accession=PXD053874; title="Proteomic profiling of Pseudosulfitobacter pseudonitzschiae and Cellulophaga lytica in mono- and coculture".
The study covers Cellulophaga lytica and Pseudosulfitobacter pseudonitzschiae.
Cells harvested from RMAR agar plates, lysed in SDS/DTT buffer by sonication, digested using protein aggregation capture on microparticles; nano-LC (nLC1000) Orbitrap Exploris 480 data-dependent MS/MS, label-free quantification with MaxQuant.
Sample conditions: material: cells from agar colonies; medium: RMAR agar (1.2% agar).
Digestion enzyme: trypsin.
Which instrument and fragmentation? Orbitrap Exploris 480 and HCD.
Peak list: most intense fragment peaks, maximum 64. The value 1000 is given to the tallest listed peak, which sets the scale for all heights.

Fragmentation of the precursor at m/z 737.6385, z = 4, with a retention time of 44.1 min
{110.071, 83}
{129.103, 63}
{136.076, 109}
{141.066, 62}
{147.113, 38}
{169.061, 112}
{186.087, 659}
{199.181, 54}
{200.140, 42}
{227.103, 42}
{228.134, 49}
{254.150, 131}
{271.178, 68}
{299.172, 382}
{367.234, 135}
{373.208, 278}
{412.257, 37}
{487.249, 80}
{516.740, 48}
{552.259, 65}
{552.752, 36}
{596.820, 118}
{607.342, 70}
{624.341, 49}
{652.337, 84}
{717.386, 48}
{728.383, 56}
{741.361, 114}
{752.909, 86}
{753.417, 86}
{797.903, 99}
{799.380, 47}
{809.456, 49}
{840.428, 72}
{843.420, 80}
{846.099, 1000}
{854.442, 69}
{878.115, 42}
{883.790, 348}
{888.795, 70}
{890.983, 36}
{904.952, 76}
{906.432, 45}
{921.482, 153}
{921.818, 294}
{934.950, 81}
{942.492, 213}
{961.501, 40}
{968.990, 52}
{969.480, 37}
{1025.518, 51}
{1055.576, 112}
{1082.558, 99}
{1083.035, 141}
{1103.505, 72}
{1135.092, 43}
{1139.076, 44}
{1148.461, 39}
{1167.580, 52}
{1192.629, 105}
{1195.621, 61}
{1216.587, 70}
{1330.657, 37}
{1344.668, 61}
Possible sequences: {"ANILPDREEEYLAIQHIVDQINPEK": "confident"}
Modified residues: none
Molecular formula: C130H207N35O43
Precursor mass error: +5.5 ppm
Matched intensity: 69%
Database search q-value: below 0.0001
From protein: arginine deiminase (Celly_2177, F0RF23)
Residues: 99-123
Taxon: Cellulophaga lytica
Observed mass: 2946.525 Da
Order not shown by the fragments: A1-N2, P5-D6, R7-E10, I14-Q15, D19-I21, P23-E24
Ions assigned:
| m/z | ion |
|---|---|
| 147.113 | y(1) +K |
| 373.208 | y(3) +PE |
| 487.249 | y(4) +N |
| 843.420 | y(7) +DQI |
| 942.492 | y(8) +V |
| 1055.576 | y(9) +I |
| 1192.629 | y(10) +H |
| 596.820 | y(10)^2 |
| 717.386 | y(12)^2 +IQ |
| 752.909 | y(13)^2 +A |
| 809.456 | y(14)^2 +L |
| 890.983 | y(15)^2 +Y |
| 846.099 | y(21)^3 |
| 883.790 | y(22)^3 +L |
| 921.482 | y(23)^3 +I |
| 186.087 | b(2) +AN |
| 299.172 | b(3) +I |
| 412.257 | b(4) +L |
| 624.341 | b(6) +PD |
| 1167.580 | b(10) |
| 129.103 | y(1)-H2O |
| 652.337 | y(11)-NH3^2 |
| 169.061 | b(2)-NH3 |
| 271.178 | a(3) |
| 200.140 | int. NI-CO |
| 227.103 | int. PE |
| 228.134 | int. NI |
| 110.071 | immonium H |
| 136.076 | immonium Y |
| 753.417 | y(13)^2 isotope |
| 921.818 | y(23)^3 isotope |